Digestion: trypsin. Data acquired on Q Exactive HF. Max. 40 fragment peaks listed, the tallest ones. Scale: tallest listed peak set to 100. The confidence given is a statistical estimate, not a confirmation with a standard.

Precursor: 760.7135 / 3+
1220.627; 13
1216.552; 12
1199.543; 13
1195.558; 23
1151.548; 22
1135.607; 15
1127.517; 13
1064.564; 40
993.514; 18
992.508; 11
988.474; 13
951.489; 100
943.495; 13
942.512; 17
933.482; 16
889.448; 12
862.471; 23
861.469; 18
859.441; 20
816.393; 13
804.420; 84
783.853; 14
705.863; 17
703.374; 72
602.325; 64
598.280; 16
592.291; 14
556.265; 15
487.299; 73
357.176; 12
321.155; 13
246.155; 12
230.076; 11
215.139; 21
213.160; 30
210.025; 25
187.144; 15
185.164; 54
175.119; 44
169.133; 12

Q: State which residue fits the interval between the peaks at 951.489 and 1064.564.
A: Gap 113.075: leucine or isoleucine (L/I), residue mass 113.084.

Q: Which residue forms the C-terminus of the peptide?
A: Arginine (R).

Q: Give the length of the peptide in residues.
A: Peptide length = 22 residues.

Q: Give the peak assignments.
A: y1 at 175.119, a2 at 185.164, b2 at 213.160, internal ND at 230.076, y2 at 246.155, internal N(+0.98)GAI at 357.176, y5 at 487.299, y6 at 602.325, y7 at 703.374, y8 at 804.420, b7 at 816.393, y9-18 at 933.482, y9 at 951.489, y10 at 1064.564, b11-18 at 1127.517, y11 at 1135.607, b12-17 at 1199.543, b12 at 1216.552

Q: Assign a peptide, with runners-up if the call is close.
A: IVNDNPYGNGTAIFTTN(+0.98)GAIAR 99%

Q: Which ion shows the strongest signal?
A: Ion: y9. m/z: 951.489. Corresponds to the last 9 residues (FTTNGAIAR), charge 1+.